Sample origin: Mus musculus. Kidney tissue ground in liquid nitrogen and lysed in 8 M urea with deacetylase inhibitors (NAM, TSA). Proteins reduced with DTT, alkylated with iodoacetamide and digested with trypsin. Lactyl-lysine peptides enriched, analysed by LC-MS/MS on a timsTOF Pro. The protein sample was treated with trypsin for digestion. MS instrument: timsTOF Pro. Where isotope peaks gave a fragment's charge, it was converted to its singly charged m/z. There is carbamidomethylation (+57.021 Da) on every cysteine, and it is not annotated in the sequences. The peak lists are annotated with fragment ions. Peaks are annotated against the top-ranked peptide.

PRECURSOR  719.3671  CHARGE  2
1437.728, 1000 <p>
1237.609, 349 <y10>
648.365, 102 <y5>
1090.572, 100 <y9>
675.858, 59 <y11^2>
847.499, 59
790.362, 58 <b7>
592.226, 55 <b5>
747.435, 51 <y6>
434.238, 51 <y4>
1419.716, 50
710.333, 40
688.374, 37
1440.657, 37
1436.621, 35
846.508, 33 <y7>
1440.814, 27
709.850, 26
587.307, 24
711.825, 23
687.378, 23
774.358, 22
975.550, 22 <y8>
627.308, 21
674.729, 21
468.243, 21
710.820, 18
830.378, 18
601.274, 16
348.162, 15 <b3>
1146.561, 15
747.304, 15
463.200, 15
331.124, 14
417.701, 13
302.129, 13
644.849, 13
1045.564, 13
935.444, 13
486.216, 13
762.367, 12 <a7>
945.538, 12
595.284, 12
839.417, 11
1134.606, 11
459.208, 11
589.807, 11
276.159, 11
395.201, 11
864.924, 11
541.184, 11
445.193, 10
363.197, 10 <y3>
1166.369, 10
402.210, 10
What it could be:
1. SLM[Oxidation]DEVVK[hydroxyisobutyryl]ATSR: strong
Modifications: oxidation on M3 and hydroxyisobutyrylation on K8
Elemental formula: C59H104N16O23S
Mass error: +1.1 ppm
Matched intensity: 71%
Bond coverage: 9 of 11
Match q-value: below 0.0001
Species: Mus musculus
Precursor neutral mass: 1436.720 Da
Order not shown by the fragments: T10-R12